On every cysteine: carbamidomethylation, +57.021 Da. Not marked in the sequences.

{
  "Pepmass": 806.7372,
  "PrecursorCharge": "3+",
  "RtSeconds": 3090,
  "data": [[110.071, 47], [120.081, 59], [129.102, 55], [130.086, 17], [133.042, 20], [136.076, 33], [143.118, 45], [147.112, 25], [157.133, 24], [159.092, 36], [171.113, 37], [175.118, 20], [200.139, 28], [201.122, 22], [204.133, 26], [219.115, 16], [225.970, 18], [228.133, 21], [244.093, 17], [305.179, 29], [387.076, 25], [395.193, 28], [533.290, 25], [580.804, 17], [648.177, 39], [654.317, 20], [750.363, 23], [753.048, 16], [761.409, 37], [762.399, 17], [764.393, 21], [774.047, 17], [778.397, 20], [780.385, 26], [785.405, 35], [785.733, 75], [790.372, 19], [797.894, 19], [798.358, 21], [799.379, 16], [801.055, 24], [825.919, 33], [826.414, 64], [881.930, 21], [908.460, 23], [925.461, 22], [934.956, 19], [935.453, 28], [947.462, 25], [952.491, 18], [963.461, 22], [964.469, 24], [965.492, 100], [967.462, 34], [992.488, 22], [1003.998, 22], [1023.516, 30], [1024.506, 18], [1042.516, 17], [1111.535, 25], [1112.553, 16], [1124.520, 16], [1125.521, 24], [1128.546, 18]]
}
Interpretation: VATTISHELAHM(+15.99)WFGNLVTM(+15.99)K
Est. probability: 90%
Alternative assignments: -
Mods: oxidation on M12 and oxidation on M20; Cleavages seen: 10 of 20; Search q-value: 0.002; Order not fixed by the main ion series: V1-A2, I5-E8, A10-H11, G15-V18, T19-M20
What each peak is:
m/z 147.112: y1
m/z 395.193: y3
m/z 778.397: y7
m/z 925.461: y8
m/z 1111.535: y9
m/z 790.372: y13^2
m/z 1023.516: y17^2
m/z 1124.520: y19^2
m/z 171.113: b2
m/z 952.491: b9
m/z 580.804: b11^2
m/z 654.317: b12^2
m/z 129.102: y1-H2O
m/z 130.086: y1-NH3
m/z 908.460: y8-NH3
m/z 1003.998: b18-NH3^2
m/z 143.118: a2
m/z 801.055: precursor-NH3^3
m/z 110.071: imm. H
m/z 120.081: imm. F
m/z 159.092: imm. W

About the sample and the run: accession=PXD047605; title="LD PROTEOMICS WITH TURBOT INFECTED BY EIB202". Sampled organism(s): Scophthalmus maximus. Proteins were cut into peptides with trypsin. Instrument: Q Exactive HF; fragmentation: HCD.